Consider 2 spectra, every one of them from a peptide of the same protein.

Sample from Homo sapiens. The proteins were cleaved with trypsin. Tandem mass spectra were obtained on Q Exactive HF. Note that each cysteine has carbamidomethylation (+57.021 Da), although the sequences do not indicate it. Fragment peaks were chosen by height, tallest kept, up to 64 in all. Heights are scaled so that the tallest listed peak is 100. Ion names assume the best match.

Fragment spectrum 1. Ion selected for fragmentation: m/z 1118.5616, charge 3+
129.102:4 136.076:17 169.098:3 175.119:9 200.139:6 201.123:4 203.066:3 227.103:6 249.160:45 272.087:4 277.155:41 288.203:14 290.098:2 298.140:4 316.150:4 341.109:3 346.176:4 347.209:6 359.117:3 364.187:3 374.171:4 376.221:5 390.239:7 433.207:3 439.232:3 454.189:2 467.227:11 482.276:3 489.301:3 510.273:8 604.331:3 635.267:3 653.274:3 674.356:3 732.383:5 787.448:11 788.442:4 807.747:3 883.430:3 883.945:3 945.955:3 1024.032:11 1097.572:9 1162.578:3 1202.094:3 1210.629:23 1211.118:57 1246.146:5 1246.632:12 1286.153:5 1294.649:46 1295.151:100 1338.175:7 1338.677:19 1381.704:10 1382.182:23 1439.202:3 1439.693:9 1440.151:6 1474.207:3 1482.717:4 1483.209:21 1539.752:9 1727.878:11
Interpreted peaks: y1 175.119, y2 288.203, y5 674.356, y6 787.448, y14 2+ 883.430, y17 2+ 1024.032, y18 2+ 1097.572, y20 2+ 1210.629, y21 2+ 1246.146, y22 2+ 1294.649, y23 2+ 1338.175, y24 2+ 1381.704, y25 2+ 1439.202, y26 2+ 1482.717, b2 277.155, b3 390.239, y20-NH3 2+ 1202.094, y22-NH3 2+ 1286.153, y26-NH3 2+ 1474.207, a2 249.160, internal-PA 169.098, internal-LS 201.123, internal-SD 203.066, internal-PE 227.103, internal-SDS-H2O 272.087, internal-SDS 290.098, internal-APE 298.140, internal-LSD 316.150, internal-PEF 374.171, imm(Y) 136.076, y22 2+ isotope 1295.151, y23 2+ isotope 1338.677, y25 2+ isotope 1439.693
Best candidate: YILSDSSPAPEFPLAYLTSENRDIWAELR
Confidence: 0.99
Also possible: n/a

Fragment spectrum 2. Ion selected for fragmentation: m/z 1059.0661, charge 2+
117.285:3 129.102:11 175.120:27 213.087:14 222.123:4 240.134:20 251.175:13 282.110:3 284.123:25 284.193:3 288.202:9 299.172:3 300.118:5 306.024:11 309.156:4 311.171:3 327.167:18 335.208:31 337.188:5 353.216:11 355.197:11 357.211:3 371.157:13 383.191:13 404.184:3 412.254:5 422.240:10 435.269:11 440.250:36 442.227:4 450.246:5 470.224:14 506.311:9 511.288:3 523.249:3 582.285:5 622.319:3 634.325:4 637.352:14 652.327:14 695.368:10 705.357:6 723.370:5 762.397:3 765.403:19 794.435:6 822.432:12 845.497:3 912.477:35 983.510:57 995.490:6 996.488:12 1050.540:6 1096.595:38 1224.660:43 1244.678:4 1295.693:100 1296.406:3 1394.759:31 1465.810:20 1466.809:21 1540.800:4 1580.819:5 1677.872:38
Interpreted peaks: y1 175.120, y2 288.202, y3 435.269, y4 506.311, y5 637.352, y6 765.403, y7 912.477, y8 983.510, y9 1096.595, y10 1224.660, y11 1295.693, y12 1394.759, y13 1465.810, y14 1580.819, y15 1677.872, b2 240.134, b3 353.216, b4 440.250, b6 652.327, b7 723.370, b8 822.432, b2-H2O 222.123, b3-H2O 335.208, b4-H2O 422.240, b6-H2O 634.325, b7-H2O 705.357, a4 412.254, a7 695.368, a8 794.435, parent-NH3 2+ 1050.540, internal-PD 213.087, internal-SPD-H2O 282.110, internal-PDA 284.123, internal-VAQ 299.172, internal-SPD 300.118, internal-SPDA 371.157, internal-PDAV 383.191, internal-PDAVAQ 582.285, y13 isotope 1466.809
Best candidate: [Gln->pyro-Glu]-QKLSPDAVAQLAFQMAFLR
Confidence: 0.99
Also possible: n/a

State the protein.
Carnitine O-palmitoyltransferase 2, mitochondrial (CPT2, P23786).

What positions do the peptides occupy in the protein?
YILSDSSPAPEFPLAYLTSENRDIWAELR (275-303), QKLSPDAVAQLAFQMAFLR (459-477).

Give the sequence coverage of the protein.
48 of 658 residues, which is 7%.